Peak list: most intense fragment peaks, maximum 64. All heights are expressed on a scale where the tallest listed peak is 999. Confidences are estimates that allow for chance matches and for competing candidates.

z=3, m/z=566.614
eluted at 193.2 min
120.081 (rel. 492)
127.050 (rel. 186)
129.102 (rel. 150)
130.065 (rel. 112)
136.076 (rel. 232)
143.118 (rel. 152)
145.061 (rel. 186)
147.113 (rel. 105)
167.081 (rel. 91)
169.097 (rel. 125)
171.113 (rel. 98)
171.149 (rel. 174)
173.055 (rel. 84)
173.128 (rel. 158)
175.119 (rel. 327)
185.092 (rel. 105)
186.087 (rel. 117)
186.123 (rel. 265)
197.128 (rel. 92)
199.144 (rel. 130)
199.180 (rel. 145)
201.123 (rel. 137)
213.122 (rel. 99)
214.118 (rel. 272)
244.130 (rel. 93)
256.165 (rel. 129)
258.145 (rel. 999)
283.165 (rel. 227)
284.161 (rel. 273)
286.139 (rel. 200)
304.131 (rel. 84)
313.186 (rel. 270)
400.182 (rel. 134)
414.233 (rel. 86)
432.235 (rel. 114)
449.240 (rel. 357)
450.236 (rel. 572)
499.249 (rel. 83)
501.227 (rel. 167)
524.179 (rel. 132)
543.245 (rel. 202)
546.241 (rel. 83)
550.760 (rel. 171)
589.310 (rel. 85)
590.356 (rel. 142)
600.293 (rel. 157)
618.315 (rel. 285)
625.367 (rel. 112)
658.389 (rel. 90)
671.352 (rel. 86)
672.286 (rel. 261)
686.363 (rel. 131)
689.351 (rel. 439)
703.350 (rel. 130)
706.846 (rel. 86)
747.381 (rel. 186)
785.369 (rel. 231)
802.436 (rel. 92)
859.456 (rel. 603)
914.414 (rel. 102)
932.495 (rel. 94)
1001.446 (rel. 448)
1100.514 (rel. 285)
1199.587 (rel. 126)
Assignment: [Carbamidomethyl]-DLNVVVSELEAC[Carbamidomethyl]HR (60%); D[Carbamidomethyl]LNVVVSELEAC[Carbamidomethyl]HR (30%)
These differ only in where the modification sits.
Annotated peaks under the best match: 145.061 = a1 | 173.055 = b1 | 175.119 = y1 | 258.145 = a2 | 286.139 = b2 | 313.186 = NVV internal | 400.182 = b3 | 499.249 = b4 | 501.227 = y8 2+ | 543.245 = y4 | 550.760 = y9 2+ | 600.293 = y10 2+ | 672.286 = y5 | 706.846 = y12 2+ | 785.369 = y6 | 914.414 = y7 | 1001.446 = y8 | 1100.514 = y9 | 1199.587 = y10

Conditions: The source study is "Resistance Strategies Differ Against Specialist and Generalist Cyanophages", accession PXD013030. Digested with trypsin. Instrument and fragmentation method: Q Exactive, HCD.